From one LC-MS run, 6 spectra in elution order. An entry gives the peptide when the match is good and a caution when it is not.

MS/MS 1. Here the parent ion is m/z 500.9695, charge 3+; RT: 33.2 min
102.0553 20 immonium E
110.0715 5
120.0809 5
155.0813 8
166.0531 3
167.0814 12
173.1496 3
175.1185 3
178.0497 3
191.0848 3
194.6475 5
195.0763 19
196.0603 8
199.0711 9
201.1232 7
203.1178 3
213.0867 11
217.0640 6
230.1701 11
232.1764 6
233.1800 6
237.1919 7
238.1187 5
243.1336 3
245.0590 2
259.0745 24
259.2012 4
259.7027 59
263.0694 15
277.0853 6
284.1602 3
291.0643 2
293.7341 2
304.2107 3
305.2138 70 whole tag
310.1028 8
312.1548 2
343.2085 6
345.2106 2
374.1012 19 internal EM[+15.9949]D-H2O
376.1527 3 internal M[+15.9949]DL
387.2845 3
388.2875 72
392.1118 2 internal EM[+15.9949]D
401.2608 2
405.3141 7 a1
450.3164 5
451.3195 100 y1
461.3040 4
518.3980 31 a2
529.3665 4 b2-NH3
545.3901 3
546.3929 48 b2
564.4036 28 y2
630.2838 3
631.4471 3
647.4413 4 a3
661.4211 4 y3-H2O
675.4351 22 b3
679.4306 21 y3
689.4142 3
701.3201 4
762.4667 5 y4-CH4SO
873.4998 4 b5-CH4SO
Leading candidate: K[+304.2071]LEM[+15.9949]DLK[+304.2071]
Certainty: fair

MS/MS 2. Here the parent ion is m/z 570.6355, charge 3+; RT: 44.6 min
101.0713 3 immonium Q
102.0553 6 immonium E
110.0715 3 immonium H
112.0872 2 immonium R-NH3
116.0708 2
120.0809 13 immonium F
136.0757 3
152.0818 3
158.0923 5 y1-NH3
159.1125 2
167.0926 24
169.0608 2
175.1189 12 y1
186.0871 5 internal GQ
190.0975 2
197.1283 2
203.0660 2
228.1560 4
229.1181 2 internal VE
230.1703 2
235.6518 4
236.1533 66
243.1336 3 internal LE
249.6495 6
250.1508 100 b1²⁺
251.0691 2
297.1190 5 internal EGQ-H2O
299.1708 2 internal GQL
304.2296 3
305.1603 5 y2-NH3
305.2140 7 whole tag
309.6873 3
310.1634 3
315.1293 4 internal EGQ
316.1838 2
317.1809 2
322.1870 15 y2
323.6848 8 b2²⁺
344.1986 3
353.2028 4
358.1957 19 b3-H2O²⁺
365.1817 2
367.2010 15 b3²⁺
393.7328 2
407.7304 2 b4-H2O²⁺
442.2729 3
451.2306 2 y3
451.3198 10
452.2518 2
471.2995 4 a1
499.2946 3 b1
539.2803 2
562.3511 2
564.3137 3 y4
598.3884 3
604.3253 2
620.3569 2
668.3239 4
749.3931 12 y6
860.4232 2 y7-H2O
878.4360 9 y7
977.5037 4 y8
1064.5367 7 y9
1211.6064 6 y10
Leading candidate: [+304.2071]-H[+57.0215]FSVEGQLEFR
Certainty: good
Error: -0.6 ppm
Share of listed intensity explained: 61%
Bonds covered: 9 of 10
Order not fixed by the main ion series: G6-Q7

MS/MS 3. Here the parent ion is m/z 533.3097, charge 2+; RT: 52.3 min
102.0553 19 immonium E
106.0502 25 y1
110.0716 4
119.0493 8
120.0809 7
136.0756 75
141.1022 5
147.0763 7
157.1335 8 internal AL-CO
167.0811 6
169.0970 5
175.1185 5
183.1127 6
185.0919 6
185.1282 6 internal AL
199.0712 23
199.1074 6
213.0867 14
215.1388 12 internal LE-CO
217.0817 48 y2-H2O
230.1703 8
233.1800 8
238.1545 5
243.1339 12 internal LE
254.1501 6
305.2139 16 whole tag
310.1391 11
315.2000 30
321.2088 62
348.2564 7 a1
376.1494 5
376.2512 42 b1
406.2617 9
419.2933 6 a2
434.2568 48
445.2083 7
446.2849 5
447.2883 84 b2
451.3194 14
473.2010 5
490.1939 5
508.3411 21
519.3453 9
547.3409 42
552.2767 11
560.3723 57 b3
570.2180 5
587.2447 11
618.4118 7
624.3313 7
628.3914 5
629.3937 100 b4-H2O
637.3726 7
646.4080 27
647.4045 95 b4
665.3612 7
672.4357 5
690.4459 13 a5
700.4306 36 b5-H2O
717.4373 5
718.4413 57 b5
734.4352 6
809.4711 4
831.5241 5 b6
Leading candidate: [+304.2071]-AALSALES
Certainty: firm
Error: +1.0 ppm
Share of listed intensity explained: 53%
Bonds covered: 7 of 7
Order not fixed by the main ion series: none

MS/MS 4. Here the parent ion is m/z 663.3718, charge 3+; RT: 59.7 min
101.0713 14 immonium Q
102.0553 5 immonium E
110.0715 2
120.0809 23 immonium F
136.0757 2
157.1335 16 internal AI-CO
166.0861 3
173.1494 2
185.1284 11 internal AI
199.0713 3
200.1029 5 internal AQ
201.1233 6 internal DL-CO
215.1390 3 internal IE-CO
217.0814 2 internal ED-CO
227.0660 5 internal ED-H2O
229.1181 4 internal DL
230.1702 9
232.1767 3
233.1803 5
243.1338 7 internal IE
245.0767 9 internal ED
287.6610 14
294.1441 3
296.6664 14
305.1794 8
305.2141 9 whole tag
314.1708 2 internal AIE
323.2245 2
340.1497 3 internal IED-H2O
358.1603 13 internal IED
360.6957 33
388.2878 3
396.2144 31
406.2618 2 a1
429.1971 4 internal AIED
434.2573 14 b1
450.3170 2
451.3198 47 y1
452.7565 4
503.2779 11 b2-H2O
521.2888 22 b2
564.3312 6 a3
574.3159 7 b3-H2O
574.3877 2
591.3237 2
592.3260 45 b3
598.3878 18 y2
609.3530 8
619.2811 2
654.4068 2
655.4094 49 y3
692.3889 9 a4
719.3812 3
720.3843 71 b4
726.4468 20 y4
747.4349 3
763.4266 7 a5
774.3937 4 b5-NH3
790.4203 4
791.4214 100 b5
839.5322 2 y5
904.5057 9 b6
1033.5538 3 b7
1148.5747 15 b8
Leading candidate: [+304.2071]-ESAQAIEDLAGFK[+304.2071] with an M+1 precursor
Certainty: firm
Share of listed intensity explained: 78%
Bonds covered: 12 of 12
Order not fixed by the main ion series: none

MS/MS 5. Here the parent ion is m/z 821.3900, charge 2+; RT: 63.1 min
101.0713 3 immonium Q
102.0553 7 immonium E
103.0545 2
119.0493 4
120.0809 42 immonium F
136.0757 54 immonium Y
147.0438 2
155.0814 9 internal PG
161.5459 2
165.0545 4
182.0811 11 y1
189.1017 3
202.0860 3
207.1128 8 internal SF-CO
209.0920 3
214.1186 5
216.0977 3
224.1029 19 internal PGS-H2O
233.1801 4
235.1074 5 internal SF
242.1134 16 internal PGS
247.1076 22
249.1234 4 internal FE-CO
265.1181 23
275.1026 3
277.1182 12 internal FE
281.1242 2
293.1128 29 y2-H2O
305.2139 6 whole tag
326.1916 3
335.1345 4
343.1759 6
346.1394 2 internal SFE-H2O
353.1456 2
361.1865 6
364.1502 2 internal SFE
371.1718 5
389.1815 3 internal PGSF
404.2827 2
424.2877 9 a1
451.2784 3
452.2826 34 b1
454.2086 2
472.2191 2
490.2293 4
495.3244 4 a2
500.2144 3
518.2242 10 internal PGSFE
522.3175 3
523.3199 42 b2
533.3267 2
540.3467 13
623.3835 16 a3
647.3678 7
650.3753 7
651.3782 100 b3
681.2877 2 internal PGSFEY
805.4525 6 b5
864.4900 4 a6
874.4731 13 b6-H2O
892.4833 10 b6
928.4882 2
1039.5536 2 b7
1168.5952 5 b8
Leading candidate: [+304.2071]-FAQPGSFEYEY
Certainty: firm
Error: -1.8 ppm
Share of listed intensity explained: 76%
Bonds covered: 8 of 10
Order not fixed by the main ion series: P4-G5, Y9-E10

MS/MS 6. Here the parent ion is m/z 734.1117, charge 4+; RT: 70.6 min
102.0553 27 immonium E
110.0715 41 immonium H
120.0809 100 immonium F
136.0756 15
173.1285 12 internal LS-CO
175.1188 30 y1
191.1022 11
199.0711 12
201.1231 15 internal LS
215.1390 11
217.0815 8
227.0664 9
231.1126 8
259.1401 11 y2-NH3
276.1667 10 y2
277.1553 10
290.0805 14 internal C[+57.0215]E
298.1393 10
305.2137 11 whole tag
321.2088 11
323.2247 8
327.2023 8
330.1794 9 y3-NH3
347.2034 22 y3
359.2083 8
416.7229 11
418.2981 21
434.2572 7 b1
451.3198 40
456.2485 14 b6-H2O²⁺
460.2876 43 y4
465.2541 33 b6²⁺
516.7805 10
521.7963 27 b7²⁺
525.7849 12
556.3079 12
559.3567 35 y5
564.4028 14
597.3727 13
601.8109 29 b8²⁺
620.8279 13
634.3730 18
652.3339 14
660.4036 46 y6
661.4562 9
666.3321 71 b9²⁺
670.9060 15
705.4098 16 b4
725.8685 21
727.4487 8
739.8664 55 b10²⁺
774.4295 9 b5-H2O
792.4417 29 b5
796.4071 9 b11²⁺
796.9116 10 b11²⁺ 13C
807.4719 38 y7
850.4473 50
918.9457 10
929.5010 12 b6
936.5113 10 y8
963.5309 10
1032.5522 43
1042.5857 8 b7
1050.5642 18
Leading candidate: [+304.2071]-ETGLSHLC[+57.0215]EFIEDC[+57.0215]EFTVLATR with an M+2 precursor
Certainty: firm
Share of listed intensity explained: 62%
Bonds covered: 17 of 21
Order not fixed by the main ion series: T2-L4, E12-C14

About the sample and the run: Material from Homo sapiens was analysed. Time-resolved IMPRINTS-CETSA was used to profile changes in protein thermal stability and abundance in HEK293 cells treated with urolithin. Cells from three biological replicates treated with DMSO or urolithin for 30 min, 2 h, 6 h and 12 h were heated and multiplexed with TMT16 labels, and each multiplex was fractionated before LC-MS. Digestion protease: trypsin. For these measurements the instrument was Q Exactive and fragmentation was done by HCD.